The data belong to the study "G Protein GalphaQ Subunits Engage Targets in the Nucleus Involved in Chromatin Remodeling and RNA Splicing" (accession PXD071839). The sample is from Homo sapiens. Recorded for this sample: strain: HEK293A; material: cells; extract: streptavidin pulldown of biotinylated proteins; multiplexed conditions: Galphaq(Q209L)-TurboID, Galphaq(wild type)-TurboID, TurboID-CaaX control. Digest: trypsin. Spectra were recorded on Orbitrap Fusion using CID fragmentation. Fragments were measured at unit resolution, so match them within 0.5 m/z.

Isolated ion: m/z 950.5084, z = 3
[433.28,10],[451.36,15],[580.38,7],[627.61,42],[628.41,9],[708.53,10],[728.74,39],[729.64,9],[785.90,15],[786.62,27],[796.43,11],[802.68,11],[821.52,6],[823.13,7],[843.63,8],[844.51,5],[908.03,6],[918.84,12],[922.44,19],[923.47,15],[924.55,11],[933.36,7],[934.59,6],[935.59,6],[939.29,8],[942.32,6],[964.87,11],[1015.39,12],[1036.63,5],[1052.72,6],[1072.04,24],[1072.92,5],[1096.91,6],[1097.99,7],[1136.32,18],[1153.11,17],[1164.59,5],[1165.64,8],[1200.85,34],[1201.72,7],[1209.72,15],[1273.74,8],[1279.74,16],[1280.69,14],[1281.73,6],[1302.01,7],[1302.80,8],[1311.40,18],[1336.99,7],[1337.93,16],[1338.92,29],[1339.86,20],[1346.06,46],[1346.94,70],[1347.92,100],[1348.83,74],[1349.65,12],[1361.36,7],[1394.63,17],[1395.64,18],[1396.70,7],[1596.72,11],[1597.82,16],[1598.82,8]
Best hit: [TMTpro]-QLTC[Carbamidomethyl]DLEDDSDK[TMTpro]LQEK[TMTpro]
Confidence: 0.99
Competing matches: none in contention
Elemental formula: C102[13C]21H204N24[15N]6O43S
Mass error: +3.1 ppm
Matched intensity: 29%
Taxon: Homo sapiens
Neutral mass: 2848.503 Da
Stretches of unproven order: L2-D5, S10-D11
Ions assigned:
433.28 → b1
451.36 → y1
580.38 → y2
627.61 → y5^2
708.53 → y3
728.74 → y7^2
785.90 → y8^2
821.52 → y4
843.63 → y9^2
908.03 → y10^2
922.44 → b5
964.87 → y11^2
1015.39 → b12^2
1072.04 → b13^2
1164.59 → b7
1279.74 → b8
1280.69 → b8+i
1394.63 → b9
1395.64 → b9+i
1596.72 → b11